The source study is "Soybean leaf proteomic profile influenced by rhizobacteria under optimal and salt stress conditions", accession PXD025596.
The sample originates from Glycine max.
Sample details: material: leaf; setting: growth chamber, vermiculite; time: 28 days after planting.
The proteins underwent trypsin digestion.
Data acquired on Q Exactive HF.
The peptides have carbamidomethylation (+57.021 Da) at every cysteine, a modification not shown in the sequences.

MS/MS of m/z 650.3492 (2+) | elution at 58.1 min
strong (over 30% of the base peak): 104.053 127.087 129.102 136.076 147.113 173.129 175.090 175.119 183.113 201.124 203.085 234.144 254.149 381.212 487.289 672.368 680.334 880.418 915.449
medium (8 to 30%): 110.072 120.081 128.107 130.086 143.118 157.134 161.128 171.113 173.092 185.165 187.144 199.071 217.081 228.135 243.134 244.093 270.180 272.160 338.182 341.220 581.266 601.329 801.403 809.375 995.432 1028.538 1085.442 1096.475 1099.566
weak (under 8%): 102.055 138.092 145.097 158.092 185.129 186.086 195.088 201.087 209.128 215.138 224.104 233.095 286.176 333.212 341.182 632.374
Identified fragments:
  147.113 y1 +K
  333.212 y3 +SV
  487.289 y5 +PG
  601.329 y6 +N
  672.368 y7 +A
  801.403 y8 +E
  915.449 y9 +N
  1028.538 y10 +L
  1099.566 y11 +A
  201.124 b2 +VT
  272.160 b3 +A
  129.102 y1-H2O
  130.086 y1-NH3
  183.113 b2-H2O
  254.149 b3-H2O
  173.129 a2
  286.176 TAL internal
  341.182 PGSV internal
  102.055 immonium E
Assignment: VTALNEANPGSVK 99%
Chemical formula: C55H94N16O20; Monoisotopic mass: 1298.6830 Da; Precursor mass error: +0.6 ppm; Matched intensity: 43%; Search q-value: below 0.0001; Observed mass: 1298.684 Da